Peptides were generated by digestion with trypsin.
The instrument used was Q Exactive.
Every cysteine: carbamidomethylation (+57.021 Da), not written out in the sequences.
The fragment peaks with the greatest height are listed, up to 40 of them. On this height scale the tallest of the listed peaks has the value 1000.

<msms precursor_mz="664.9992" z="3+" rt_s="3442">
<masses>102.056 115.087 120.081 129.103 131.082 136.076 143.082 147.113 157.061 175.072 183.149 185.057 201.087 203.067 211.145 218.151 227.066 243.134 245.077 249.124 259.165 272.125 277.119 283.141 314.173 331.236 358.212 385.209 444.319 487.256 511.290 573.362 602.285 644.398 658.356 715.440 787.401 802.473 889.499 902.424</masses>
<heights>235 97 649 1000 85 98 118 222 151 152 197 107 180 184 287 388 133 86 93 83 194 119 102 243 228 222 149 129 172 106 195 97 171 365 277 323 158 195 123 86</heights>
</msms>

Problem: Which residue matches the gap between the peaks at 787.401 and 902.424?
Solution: Peak-to-peak difference 115.023; matches aspartate (D), residue mass 115.027.

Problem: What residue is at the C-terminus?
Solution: Lysine (K).

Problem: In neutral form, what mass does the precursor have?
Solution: By the relation M = (m/z − 1.00728) × 3, M is 1991.976 Da.

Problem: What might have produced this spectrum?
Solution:
1. N[Deamidated]GKPLFEDSDSSAAELLAK (probable)

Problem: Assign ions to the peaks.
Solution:
- 102.056: imm(E)
- 115.087: int. AA-CO
- 120.081: imm(F)
- 129.103: y1-H2O
- 143.082: int. AA
- 147.113: y1
- 157.061: int. SS-H2O
- 175.072: int. SS
- 183.149: int. PL-CO
- 185.057: int. DS-H2O
- 201.087: int. AE
- 203.067: int. DS
- 211.145: int. PL
- 218.151: y2
- 227.066: int. ED-H2O
- 243.134: int. EL
- 245.077: int. ED
- 249.124: int. FE-CO
- 272.125: int. AAE
- 277.119: int. FE
- 283.141: b3-H2O
- 314.173: int. AEL
- 331.236: y3
- 358.212: int. PLF
- 385.209: int. AAEL
- 444.319: y4
- 487.256: int. PLFE
- 511.290: b5
- 573.362: y5
- 602.285: int. PLFED
- 644.398: y6
- 658.356: b6
- 715.440: y7
- 787.401: b7
- 802.473: y8
- 889.499: y9
- 902.424: b8

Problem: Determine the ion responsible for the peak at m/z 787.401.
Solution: At m/z 787.401 the ion is b7, which denotes the first 7 residues (NGKPLFE), charge 1+.